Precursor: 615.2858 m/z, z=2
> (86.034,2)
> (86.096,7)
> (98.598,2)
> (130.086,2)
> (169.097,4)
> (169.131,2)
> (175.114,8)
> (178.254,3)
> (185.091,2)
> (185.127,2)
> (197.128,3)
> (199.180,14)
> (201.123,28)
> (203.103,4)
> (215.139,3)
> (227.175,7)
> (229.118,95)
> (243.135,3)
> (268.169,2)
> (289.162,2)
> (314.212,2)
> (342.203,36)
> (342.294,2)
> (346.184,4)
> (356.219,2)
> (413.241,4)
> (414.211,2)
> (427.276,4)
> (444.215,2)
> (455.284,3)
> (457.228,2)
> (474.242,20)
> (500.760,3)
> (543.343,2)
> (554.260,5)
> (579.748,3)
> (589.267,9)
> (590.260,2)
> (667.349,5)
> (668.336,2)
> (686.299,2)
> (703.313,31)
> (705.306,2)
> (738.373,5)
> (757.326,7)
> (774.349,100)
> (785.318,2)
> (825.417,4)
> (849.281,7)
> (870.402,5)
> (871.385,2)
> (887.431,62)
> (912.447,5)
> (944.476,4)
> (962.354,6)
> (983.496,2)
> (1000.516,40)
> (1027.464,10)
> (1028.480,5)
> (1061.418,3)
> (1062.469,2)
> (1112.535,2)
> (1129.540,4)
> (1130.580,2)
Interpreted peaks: 554.260 -> y4; 667.349 -> y5; 738.373 -> y6; 825.417 -> y7; 912.447 -> y8; 1027.464 -> y9; 203.103 -> b2; 185.091 -> b2-H2O; 86.096 -> immonium L/I
Rank 1: TTDSSALTYDR
Est. probability: 90%
Molecular formula: C50H80N14O22; Calculated monoisotopic mass: 1228.5572 Da; Error: -0.1 ppm; Explained intensity: 8%; Bond coverage: 6 of 10; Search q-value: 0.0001; Observed mass: 1228.557 Da
Further peaks fit a co-eluting peptide: VEIIANDQGNR/2 at m/z 614.82, with 229.118 -> b2; 289.162 -> y2; 342.203 -> b3; 346.184 -> y3; 474.242 -> y4; 703.313 -> y6; 774.349 -> y7; 1000.516 -> y9

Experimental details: Enzyme used for proteolysis: trypsin. Fragmentation technique: HCD.